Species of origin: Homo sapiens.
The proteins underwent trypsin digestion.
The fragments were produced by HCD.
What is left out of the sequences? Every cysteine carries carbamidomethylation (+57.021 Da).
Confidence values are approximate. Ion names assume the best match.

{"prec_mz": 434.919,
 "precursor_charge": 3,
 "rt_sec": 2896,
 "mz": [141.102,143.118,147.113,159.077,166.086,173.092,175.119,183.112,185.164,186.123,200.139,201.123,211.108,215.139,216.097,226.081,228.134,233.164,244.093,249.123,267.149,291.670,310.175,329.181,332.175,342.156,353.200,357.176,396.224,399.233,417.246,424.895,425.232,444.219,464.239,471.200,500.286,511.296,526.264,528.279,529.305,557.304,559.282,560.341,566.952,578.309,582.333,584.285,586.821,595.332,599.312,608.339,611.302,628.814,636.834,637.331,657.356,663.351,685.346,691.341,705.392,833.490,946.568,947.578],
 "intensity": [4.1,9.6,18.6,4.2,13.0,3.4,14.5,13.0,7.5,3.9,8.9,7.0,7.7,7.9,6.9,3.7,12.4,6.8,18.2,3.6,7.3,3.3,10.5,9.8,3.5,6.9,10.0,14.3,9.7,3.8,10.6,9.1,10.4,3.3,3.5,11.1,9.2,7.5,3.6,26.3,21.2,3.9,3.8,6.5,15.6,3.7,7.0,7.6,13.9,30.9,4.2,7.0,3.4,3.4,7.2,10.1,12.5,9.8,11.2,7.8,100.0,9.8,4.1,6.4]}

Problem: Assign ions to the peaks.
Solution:
147.113	y1
200.139	a2
211.108	b2-NH3
216.097	internal NQ[+0.9840]-CO
228.134	b2
244.093	internal NQ[+0.9840]
310.175	y2
329.181	a3
353.200	y6++
357.176	b3
396.224	internal PGLQ
417.246	y7++
586.821	y10-NH3++
595.332	y10++
608.339	y5
705.392	y6
833.490	y7
946.568	y8

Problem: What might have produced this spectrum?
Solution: LNQ[+0.9840]LKPGLQYK, 0.98

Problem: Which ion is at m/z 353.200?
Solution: It is y6++ at m/z 353.200: the last 6 residues (PGLQYK), charge 2+.